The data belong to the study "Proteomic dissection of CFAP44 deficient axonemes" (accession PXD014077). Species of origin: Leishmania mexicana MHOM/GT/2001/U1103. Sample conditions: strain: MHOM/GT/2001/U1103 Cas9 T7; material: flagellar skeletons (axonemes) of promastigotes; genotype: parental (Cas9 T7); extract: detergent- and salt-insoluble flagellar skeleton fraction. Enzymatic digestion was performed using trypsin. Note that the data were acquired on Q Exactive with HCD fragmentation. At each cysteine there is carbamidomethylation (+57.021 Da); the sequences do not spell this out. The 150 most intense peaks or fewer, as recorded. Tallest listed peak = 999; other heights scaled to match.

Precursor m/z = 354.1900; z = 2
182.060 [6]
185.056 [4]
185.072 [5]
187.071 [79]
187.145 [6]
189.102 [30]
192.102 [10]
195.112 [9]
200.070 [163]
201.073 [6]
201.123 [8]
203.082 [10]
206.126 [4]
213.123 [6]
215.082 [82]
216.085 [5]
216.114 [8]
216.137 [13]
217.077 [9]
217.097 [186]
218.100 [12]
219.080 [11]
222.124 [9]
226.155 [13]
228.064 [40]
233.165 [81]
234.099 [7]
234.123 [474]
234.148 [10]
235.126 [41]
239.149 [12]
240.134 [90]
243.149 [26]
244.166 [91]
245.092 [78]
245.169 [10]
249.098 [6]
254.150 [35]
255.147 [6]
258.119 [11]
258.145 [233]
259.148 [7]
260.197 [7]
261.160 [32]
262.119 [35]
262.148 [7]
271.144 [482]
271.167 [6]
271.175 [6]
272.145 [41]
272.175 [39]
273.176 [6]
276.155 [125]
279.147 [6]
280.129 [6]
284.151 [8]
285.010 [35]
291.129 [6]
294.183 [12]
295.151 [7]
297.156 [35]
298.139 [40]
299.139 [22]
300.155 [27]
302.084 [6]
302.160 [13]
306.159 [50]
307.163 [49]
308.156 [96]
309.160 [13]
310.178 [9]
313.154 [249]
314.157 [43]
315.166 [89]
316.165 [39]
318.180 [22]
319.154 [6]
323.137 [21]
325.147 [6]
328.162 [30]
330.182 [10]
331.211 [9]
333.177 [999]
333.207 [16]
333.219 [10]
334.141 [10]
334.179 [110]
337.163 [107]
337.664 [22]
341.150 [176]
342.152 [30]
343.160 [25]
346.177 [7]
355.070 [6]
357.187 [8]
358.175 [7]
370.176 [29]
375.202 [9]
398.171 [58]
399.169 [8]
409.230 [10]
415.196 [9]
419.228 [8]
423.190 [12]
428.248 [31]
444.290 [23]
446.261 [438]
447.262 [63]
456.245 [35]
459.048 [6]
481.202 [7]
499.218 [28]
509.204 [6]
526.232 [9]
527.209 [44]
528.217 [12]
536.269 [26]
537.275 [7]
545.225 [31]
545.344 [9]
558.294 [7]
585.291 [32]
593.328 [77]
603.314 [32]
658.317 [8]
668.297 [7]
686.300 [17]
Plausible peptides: no confident match